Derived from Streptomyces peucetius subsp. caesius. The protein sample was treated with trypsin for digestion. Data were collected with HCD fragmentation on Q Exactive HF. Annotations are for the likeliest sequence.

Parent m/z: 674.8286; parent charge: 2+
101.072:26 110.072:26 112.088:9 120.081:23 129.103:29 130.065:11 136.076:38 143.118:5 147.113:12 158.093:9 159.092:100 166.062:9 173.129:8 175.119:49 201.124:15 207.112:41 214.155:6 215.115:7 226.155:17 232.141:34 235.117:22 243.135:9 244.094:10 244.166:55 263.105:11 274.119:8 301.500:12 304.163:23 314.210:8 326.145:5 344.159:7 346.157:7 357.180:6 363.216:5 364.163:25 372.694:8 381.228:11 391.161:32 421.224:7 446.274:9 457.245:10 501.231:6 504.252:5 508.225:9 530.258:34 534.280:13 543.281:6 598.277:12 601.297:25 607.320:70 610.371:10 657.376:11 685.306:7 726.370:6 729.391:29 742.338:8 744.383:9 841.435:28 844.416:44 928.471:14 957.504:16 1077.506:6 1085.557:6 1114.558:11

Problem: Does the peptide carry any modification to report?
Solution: No.

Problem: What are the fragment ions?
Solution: y1 (147.113); y2 (244.166); y3 (381.228); y5 (607.320); y5(2+) (304.163); y6 (744.383); y6(2+) (372.694); y7 (841.435); y7(2+) (421.224); y8 (928.471); y9 (1114.558); b4 (508.225); b6 (742.338); y1-H2O (129.103); y2-H2O (226.155); y3-H2O (363.216); y6-H2O (726.370); a2 (207.112); WS internal (274.119); HPE internal (364.163); PHPEH internal (598.277); Imm-H (110.072); Imm-Y (136.076); Imm-W (159.092)

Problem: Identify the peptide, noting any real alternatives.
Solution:
1. AYWSPHPEHPK (prob. 0.99)

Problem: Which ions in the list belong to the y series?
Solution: y1, y2, y3, y5, y6, y7, y8 and y9.

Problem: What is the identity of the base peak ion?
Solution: At m/z 159.092: Imm-W, corresponding to the immonium ion of tryptophan.